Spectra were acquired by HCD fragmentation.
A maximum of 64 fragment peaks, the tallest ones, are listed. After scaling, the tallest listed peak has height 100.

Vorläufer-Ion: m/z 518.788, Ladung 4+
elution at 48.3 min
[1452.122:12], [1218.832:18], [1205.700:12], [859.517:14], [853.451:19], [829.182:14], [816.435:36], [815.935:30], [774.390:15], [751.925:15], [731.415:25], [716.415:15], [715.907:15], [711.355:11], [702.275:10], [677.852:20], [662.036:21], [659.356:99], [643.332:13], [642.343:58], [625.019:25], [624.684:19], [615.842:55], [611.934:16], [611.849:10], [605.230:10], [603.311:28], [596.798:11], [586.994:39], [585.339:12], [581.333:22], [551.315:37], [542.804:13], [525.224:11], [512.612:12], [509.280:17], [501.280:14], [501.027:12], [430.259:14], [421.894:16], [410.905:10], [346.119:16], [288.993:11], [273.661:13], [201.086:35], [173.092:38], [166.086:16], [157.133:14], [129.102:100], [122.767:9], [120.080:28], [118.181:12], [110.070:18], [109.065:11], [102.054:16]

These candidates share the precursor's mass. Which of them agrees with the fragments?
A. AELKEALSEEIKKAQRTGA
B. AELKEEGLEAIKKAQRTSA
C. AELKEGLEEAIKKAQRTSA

A fits best.

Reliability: 99%
Fragment ions:
603.31,y6
731.42,y7
859.52,y8
430.26,y8++
551.32,y10++
615.84,y11++
410.91,y11+++
659.36,y12++
715.91,y13++
501.28,y14+++
815.94,y15++
586.99,y16+++
624.68,y17+++
501.03,y18++++
201.09,b2
642.34,b6
542.80,y10-NH3++
173.09,a2
102.05,imm(E)
625.02,y17+++ 13C
816.44,y15++ 13C